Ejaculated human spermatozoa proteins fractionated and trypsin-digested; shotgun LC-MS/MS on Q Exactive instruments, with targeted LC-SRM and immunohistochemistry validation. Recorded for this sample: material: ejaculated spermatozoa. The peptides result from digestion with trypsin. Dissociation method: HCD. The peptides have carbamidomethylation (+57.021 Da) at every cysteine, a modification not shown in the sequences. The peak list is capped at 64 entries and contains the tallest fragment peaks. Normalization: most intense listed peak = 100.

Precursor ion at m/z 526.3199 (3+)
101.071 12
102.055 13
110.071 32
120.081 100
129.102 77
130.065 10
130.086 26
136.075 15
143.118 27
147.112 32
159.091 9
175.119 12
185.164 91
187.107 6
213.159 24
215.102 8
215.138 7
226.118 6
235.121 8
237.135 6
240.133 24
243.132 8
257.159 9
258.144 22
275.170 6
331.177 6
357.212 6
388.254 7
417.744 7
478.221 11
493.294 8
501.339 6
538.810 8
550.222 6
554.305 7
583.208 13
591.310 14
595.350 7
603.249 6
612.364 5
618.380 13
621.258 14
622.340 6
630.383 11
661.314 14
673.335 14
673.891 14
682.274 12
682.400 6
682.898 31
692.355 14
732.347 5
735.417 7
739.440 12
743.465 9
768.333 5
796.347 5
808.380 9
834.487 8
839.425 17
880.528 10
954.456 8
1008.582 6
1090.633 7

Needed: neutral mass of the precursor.
With 1.00728 as the proton mass, (m/z − 1.00728) × 3 = 1575.938 Da.

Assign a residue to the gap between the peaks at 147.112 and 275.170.
Delta = 128.058; match: glutamine (Q) (residue mass 128.059).

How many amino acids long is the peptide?
13 residues in total.

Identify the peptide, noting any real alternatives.
VIEKVQHIQ[+0.9840]LLQK
Certainty: 0.99
Other possibilities: -

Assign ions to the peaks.
101.071 [Q immonium] | 102.055 [E immonium] | 110.071 [H immonium] | 129.102 [y1-H2O] | 130.086 [y1-NH3] | 147.112 [y1] | 185.164 [a2] | 213.159 [b2] | 215.138 [internal-IE-CO] | 243.132 [internal-IE] | 257.159 [y2-H2O] | 258.144 [y2-NH3] | 275.170 [y2] | 357.212 [internal-EKV] | 388.254 [y3] | 417.744 [b7++] | 493.294 [y12+++] | 501.339 [y4] | 538.810 [b9++] | 595.350 [b10++] | 618.380 [y10++] | 630.383 [y5] | 673.891 [y11-H2O++] | 682.898 [y11++] | 739.440 [y12++] | 743.465 [y6] | 834.487 [b7] | 880.528 [y7] | 1008.582 [y8] | 1090.633 [y9-NH3]